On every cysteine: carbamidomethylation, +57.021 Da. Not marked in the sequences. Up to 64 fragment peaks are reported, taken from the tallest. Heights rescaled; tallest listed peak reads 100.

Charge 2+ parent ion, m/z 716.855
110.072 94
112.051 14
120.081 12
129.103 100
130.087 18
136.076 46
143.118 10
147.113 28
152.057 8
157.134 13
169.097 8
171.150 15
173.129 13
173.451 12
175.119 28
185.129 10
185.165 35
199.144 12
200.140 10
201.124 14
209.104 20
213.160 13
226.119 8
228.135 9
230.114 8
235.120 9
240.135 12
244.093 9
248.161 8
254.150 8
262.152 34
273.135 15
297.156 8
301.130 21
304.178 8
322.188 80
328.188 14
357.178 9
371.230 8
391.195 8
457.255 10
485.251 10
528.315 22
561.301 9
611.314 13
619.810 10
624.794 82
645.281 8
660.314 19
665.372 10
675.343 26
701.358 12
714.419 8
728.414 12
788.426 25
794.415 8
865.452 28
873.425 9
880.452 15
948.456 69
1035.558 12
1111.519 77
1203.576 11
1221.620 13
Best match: IAHYCINAVESR
P(correct): 0.99
Could also be: none found
PTMs: only the fixed ones; Elemental formula: C61H97N19O19S; Explained intensity: 55%; Bond coverage: 10 of 11; Observed mass: 1431.695 Da; Order taken from the database: A8-V9
Ions assigned:
110.072 94 imm H
112.051 14 ?
120.081 12 ?
129.103 100 ?
130.087 18 ?
136.076 46 imm Y
143.118 10 ?
147.113 28 ?
152.057 8 ?
157.134 13 a(2)
169.097 8 ?
171.150 15 ?
173.129 13 ?
173.451 12 ?
175.119 28 y(1)
185.129 10 b(2)
185.165 35 ?
199.144 12 ?
200.140 10 int IN-CO
201.124 14 ?
209.104 20 int AH
213.160 13 ?
226.119 8 ?
228.135 9 int IN
230.114 8 ?
235.120 9 ?
240.135 12 ?
244.093 9 ?
248.161 8 ?
254.150 8 ?
262.152 34 y(2)
273.135 15 int HY-CO
297.156 8 ?
301.130 21 int HY
304.178 8 b(3)-H2O
322.188 80 b(3)
328.188 14 ?
357.178 9 ?
371.230 8 ?
391.195 8 y(3)
457.255 10 a(4)
485.251 10 b(4)
528.315 22 ?
561.301 9 y(5)
611.314 13 ?
619.810 10 ?
624.794 82 y(10)(2+)
645.281 8 b(5)
660.314 19 y(11)(2+)
665.372 10 ?
675.343 26 y(6)
701.358 12 ?
714.419 8 ?
728.414 12 ?
788.426 25 y(7)
794.415 8 ?
865.452 28 ?
873.425 9 ?
880.452 15 ?
948.456 69 y(8)
1035.558 12 ?
1111.519 77 y(9)
1203.576 11 ?
1221.620 13 ?

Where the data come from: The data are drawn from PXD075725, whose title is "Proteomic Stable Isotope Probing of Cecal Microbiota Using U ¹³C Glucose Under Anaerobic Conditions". Proteins extracted from anaerobic cultures, FASP trypsin digestion (30 kDa filters), desalted; 1 µg peptides on XSelect CSH C18 nanoLC, 90 min gradient, Orbitrap Fusion DDA, HCD MS2 at 30,000 resolution, 5 m/z isolation window. Digestion enzyme: trypsin. Instrument: Orbitrap Fusion Lumos; fragmentation: HCD.